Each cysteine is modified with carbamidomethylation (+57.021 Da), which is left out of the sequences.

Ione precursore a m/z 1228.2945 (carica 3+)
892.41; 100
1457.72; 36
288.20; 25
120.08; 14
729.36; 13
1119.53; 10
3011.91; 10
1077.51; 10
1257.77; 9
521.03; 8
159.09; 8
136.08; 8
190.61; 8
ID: DKFLTPDFTSLDVLTFAGSGIPAGINIPNYDDLR (uncertain)
Observed mass: 3681.862 Da
Identified fragments: imm. F at 120.08, imm. Y at 136.08, y2+ at 288.20, y13++ at 729.36, y7+ at 892.41, y9+ at 1119.53, y13+ at 1457.72

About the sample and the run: The sample originates from Homo sapiens. Recorded for this sample: strain: MCF7; material: whole cell lysate; extract: affinity pull-down on immobilised UNC0965 (biotinylated UNC0638). Digestion enzyme: trypsin. Spectra from Q Exactive. The peak lists were processed by MaxQuant, which moves fragments of known charge to their 1+ m/z.